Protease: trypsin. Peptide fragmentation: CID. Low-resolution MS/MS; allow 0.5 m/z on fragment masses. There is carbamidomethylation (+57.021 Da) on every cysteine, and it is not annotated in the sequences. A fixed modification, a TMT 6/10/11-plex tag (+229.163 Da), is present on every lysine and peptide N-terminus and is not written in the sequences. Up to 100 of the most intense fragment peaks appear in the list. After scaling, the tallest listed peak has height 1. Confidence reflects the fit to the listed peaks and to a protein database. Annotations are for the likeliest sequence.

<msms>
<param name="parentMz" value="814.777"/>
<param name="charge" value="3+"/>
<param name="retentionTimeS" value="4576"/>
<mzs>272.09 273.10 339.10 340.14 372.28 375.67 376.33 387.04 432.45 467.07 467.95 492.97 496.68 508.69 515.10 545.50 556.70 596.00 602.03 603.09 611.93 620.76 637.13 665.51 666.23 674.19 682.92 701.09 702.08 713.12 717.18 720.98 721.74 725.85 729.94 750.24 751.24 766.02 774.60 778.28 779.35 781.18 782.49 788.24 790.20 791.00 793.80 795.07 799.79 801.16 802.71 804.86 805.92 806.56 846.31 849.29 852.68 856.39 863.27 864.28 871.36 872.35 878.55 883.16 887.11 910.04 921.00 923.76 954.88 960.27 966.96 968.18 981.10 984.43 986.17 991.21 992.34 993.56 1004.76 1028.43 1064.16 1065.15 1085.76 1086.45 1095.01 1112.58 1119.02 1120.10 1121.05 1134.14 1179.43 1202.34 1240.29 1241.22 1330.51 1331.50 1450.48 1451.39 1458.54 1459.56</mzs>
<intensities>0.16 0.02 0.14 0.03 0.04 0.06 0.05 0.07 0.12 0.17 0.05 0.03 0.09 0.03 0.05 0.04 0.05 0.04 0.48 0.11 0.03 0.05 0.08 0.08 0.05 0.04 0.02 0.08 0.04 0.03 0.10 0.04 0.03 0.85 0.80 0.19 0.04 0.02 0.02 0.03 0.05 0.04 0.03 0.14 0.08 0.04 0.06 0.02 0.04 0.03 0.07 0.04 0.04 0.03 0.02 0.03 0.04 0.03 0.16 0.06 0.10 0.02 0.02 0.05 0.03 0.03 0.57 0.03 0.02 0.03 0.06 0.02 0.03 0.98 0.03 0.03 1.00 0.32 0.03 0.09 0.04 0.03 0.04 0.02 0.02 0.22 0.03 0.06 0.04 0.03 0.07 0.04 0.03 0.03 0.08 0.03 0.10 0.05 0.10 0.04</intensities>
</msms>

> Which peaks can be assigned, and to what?
| m/z | ion |
|---|---|
| 272.09 | y2 |
| 387.04 | y3 |
| 515.10 | y4 |
| 602.03 | y5 |
| 701.09 | y6 |
| 887.11 | y8 |
| 984.43 | y9 |
| 556.70 | y10++ |
| 1240.29 | y11 |
| 620.76 | y11++ |
| 1450.48 | y13 |
| 725.85 | y13++ |
| 790.20 | y14++ |
| 637.13 | b5 |
| 750.24 | b6 |
| 863.27 | b7 |
| 992.34 | b8 |
| 496.68 | b8++ |
| 1330.51 | b11 |
| 1458.54 | b12 |
| 729.94 | b12++ |
| 871.36 | b15++ |
| 921.00 | b16++ |
| 1028.43 | b18++ |
| 717.18 | y13-NH3++ or y13-H2O++ |
| 603.09 | y5 isotope |
| 702.08 | y6 isotope |
| 751.24 | b6 isotope |
| 864.28 | b7 isotope |
| 1331.50 | b11 isotope |
| 1451.39 | y13 isotope |
| 1459.56 | b12 isotope |

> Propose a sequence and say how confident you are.
AAPPALLEPLQQPADVSQDPR (secure, 99%)

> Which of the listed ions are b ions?
b5, b6, b7, b8, b11, b12, b15, b16 and b18.

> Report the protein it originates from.
Mediator of RNA polymerase II transcription subunit 25 (Med25, Q8VCB2), residues 198 to 218.

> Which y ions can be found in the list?
y2, y3, y4, y5, y6, y8, y9, y10, y11, y13 and y14.

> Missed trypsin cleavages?
Zero.